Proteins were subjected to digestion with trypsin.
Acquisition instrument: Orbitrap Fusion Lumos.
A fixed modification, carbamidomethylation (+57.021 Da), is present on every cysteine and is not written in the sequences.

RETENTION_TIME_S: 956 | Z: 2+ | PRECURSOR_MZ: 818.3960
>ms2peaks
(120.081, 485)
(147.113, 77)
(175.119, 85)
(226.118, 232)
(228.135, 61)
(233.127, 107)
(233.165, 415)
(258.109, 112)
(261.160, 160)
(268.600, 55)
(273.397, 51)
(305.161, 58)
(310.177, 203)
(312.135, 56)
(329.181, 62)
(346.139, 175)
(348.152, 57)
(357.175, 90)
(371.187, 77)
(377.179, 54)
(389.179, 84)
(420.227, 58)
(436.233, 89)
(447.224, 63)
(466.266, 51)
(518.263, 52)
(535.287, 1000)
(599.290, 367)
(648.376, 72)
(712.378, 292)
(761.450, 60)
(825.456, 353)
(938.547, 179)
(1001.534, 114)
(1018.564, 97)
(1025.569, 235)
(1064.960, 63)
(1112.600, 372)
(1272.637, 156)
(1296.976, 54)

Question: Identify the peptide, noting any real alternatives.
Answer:
  DTFCSSLLIYNFR 99%

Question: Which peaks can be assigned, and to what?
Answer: 175.119: y1 | 436.233: y3 | 599.290: y4 | 712.378: y5 | 825.456: y6 | 938.547: y7 | 1025.569: y8 | 1112.600: y9 | 1272.637: y10 | 305.161: y2-NH3 | 346.139: b3-H2O | 120.081: immonium F